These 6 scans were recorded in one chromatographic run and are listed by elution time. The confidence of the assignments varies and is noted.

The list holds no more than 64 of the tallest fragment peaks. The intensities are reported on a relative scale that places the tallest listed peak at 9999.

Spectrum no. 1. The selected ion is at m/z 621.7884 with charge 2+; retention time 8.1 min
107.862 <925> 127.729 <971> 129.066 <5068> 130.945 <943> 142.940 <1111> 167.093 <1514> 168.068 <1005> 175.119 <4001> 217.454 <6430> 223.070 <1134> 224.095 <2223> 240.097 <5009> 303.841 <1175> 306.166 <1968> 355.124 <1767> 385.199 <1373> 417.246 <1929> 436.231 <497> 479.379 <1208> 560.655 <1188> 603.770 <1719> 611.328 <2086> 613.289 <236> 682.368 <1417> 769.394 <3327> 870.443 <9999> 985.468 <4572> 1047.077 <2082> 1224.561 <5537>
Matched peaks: 175.119 is y1 | 240.097 is b2-H2O | 355.124 is b3-H2O | 385.199 is y6^2 | 417.246 is y3 | 611.328 is y4 | 682.368 is y5 | 769.394 is y6 | 870.443 is y7 | 985.468 is y8
Candidate: EQDTSAH(cam)LER (more likely than not, 75%) or something unlisted (less likely, 25%)

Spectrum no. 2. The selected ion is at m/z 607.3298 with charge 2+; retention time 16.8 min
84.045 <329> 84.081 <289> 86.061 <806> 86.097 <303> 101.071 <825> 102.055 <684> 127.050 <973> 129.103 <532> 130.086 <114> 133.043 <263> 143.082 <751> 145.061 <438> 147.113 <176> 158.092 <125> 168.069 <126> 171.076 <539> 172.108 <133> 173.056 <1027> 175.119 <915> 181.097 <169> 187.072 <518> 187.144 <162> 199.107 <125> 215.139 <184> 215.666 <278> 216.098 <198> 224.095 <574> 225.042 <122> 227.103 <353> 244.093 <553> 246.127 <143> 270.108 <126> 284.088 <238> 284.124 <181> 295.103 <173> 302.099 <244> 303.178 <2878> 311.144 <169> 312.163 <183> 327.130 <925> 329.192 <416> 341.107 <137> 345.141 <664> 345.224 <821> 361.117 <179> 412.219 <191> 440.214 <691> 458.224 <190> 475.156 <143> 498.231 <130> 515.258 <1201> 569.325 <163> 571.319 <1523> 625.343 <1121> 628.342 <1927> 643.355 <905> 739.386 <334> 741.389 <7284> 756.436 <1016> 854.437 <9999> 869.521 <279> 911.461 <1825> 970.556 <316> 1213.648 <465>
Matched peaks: 84.045 is Imm-Q-NH3 | 84.081 is Imm-K-NH3 | 86.097 is Imm-L/I | 101.071 is a1 | 158.092 is y1-NH3 | 175.119 is y1 | 216.098 is a2 | 244.093 is b2 | 303.178 is y2 | 327.130 is b3-H2O | 345.141 is b3 | 440.214 is b4-H2O | 458.224 is b4 | 498.231 is y4-NH3 | 515.258 is y4 | 625.343 is y5-H2O | 643.355 is y5 | 756.436 is y6 | 869.521 is y7 | 1213.648 is prec
Candidate: (cam)-ADTLLKPDQR (more likely than not, 70%) or something unlisted (less likely, 30%)

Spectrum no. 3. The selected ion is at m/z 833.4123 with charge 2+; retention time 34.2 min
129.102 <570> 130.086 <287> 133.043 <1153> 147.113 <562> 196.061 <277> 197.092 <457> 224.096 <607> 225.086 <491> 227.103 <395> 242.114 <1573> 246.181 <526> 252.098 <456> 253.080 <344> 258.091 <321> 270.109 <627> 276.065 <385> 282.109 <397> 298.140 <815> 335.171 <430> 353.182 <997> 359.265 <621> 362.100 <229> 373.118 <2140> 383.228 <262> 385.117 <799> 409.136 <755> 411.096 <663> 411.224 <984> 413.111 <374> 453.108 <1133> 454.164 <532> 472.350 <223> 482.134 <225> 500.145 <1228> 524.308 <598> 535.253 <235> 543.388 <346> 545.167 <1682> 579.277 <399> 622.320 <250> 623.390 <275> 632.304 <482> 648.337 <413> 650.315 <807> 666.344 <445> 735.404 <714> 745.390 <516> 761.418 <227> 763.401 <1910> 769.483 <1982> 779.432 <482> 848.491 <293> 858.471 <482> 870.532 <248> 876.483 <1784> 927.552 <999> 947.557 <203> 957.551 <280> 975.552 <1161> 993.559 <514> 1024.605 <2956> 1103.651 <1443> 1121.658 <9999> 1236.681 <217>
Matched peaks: 129.102 is y1-H2O | 130.086 is y1-NH3 | 133.043 is Imm-C(cam) | 147.113 is y1 | 227.103 is int(PE) | 242.114 is a2 | 246.181 is y2 | 252.098 is b2-H2O | 258.091 is int(PC(cam)) | 270.109 is b2 | 276.065 is int(C(cam)D) | 298.140 is int(PEA) | 353.182 is int(PPGT) | 359.265 is y3 | 373.118 is int(PC(cam)D) | 411.224 is int(PEAI) | 472.350 is y4 | 524.308 is int(PEAII) | 543.388 is y5 | 545.167 is b4 | 579.277 is int(PPGTPE) | 769.483 is y7 | 870.532 is y8 | 927.552 is y9 | 1024.605 is y10 | 1103.651 is y11-H2O | 1121.658 is y11 | 1236.681 is y12
Candidate: (cam)-DPC(cam)DPPGTPEAIIVK (more likely than not, 70%) or something unlisted (less likely, 30%)

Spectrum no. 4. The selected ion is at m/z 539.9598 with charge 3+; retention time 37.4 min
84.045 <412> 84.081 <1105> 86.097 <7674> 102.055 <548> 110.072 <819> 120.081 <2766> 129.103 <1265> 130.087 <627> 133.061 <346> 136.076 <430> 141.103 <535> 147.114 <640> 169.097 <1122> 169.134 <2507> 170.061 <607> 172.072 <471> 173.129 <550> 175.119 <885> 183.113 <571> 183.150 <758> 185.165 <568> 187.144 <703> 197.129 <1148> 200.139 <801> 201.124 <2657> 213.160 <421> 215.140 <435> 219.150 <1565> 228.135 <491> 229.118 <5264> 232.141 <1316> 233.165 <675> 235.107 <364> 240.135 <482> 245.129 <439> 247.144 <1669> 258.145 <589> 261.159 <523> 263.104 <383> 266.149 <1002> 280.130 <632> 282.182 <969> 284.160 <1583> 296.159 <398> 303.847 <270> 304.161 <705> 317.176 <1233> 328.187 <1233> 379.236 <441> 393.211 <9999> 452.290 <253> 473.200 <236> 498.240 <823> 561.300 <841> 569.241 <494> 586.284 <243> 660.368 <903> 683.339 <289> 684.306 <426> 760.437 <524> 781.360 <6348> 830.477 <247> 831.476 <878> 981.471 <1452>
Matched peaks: 84.045 is Imm-E-H2O | 86.097 is Imm-L/I | 102.055 is Imm-E | 110.072 is Imm-H | 175.119 is y1 | 201.124 is a2 | 229.118 is b2 | 266.149 is int(PVS-H2O) | 284.160 is int(PVS) | 304.161 is y2 | 328.187 is b3 | 498.240 is y4 | 684.306 is y6 | 781.360 is y7 | 981.471 is y9
Candidate: VEVLPVSLPGEHGQ(deam)R (almost certain, 98%)
Elemental formula: C71H116N20O23
Error: +3.3 ppm
Backbone bonds with an ion: 8 of 14
Protein: Fibronectin (Fn1, P11276)
Organism: Mus musculus

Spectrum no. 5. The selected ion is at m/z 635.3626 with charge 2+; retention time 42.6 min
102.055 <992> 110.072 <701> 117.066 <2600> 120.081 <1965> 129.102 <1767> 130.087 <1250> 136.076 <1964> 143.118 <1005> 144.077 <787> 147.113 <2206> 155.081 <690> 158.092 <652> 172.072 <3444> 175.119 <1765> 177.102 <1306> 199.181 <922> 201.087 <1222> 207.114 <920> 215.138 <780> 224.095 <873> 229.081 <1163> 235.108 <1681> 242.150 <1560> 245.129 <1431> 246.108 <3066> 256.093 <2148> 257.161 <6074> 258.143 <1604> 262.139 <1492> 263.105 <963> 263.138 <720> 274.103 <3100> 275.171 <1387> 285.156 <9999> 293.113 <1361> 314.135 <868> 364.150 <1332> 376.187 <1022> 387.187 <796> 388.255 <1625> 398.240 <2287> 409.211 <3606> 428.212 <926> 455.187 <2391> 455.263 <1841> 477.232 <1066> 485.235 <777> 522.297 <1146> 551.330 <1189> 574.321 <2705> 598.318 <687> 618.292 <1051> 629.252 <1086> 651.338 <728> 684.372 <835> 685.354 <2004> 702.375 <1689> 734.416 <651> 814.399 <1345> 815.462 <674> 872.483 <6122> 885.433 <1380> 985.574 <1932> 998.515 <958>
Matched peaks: 102.055 is Imm-E | 129.102 is y1-H2O | 130.087 is y1-NH3 | 144.077 is a2 | 147.113 is y1 | 172.072 is b2 | 242.150 is int(IQ) | 257.161 is a3 | 258.143 is y2-NH3 | 275.171 is y2 | 285.156 is b3 | 388.255 is y3 | 398.240 is b4 | 428.212 is int(IQGE) | 455.263 is b5 | 574.321 is y5 | 684.372 is y6-H2O | 685.354 is y6-NH3 | 702.375 is y6 | 815.462 is y7 | 872.483 is y8 | 985.574 is y9
Candidate: (carb)-GAILGIQGEIQK (highly likely, 90%)
Elemental formula: C55H96N16O18
Error: +1.4 ppm
Backbone bonds with an ion: 9 of 11
Protein: Alpha-actinin-3 (Actn3, O88990)
Organism: Mus musculus

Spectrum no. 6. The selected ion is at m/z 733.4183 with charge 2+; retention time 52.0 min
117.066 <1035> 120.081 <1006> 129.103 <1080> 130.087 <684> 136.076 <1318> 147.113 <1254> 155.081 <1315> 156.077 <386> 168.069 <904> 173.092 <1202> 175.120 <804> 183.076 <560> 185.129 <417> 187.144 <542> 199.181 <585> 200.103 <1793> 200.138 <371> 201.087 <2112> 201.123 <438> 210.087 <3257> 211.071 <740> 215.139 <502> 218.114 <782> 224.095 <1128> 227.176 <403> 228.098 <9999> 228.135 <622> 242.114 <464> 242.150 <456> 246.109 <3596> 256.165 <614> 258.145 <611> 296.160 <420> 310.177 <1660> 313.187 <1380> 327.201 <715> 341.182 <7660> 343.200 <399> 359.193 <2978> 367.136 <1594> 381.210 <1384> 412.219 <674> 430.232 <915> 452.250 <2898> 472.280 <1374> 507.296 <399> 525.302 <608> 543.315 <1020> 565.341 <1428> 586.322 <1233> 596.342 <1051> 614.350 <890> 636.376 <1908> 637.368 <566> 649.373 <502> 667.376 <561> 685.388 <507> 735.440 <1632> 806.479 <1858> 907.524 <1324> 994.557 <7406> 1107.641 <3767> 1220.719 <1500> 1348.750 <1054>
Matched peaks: 117.066 is a1 | 129.103 is y1-H2O | 130.087 is y1-NH3 | 136.076 is Imm-Y | 147.113 is y1 | 155.081 is int(TA-H2O) | 173.092 is int(TA) | 185.129 is int(AL) | 187.144 is int(TL-CO) | 199.181 is int(LI-CO) | 201.123 is int(IS) | 215.139 is int(TL) | 218.114 is a2 | 227.176 is int(LI) | 228.098 is b2-H2O | 242.150 is int(AVA) | 246.109 is b2 | 256.165 is int(ALA) | 310.177 is y2 | 327.201 is int(ALAA) | 341.182 is b3-H2O | 343.200 is int(TAVA) | 359.193 is b3 | 381.210 is y3 | 452.250 is y4 | 472.280 is b4 | 565.341 is y5 | 636.376 is y6 | 735.440 is y7 | 806.479 is y8 | 907.524 is y9 | 994.557 is y10 | 1107.641 is y11 | 1220.719 is y12
Candidate: (cam)-STLISTAVALAAYK (more likely than not, 70%) or something unlisted (less likely, 30%)

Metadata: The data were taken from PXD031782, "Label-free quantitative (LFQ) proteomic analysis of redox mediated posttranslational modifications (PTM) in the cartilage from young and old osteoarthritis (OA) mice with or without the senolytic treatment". Taxonomy: Mus musculus. Digest: trypsin. Instrument = Q Exactive HF.